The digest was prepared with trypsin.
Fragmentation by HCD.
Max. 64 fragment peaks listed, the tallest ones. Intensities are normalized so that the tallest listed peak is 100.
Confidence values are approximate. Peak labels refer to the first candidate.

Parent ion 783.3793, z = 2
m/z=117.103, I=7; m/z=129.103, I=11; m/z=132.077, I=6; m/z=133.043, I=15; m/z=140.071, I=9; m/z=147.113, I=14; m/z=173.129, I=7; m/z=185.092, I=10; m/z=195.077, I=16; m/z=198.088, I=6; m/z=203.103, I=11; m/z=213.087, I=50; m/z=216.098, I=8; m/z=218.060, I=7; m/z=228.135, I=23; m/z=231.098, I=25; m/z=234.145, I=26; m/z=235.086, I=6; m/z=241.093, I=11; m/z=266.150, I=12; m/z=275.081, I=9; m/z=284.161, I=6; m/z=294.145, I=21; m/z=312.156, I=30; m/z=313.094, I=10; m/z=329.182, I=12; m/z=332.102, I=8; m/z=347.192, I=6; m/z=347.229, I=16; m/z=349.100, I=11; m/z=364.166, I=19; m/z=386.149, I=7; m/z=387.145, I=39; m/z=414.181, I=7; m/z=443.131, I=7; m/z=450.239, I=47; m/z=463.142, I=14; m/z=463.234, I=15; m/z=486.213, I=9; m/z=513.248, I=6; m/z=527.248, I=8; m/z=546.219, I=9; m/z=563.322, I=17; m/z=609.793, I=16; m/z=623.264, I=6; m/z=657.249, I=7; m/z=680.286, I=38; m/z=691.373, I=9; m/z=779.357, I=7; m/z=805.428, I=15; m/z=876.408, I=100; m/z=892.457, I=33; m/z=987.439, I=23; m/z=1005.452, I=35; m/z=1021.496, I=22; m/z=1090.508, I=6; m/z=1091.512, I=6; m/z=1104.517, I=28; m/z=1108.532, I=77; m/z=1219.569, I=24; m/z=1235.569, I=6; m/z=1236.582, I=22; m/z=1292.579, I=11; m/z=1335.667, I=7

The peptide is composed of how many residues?
Its length is 14 residues.

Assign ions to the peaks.
y1+ +K 147.113; y2+ +S 234.145; y3+ +L 347.229; y4+ +C 450.239; y5+ +I 563.322; y7+ +NQ 805.428; y8+ +S 892.457; y9+ +E 1021.496; y10+ +S 1108.532; y11+ +Q 1236.582; y12+ +V 1335.667; b2+ +ET 231.098; y1-H2O+ 129.103; y10-NH3+ 1091.512; y11-NH3+ 1219.569; y11-H2O++ 609.793; b2-H2O+ 213.087; b3-H2O+ 312.156; b5-H2O+ 527.248; a2+ 203.103; internal-QS-H2O 198.088; internal-QS 216.098; internal-VQ 228.135; internal-TVQ 329.182

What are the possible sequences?
ETVQSESNQICLSK, 99%

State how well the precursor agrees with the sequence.
Calc. m/z 783.3774, error +2.4 ppm.

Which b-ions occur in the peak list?
b2.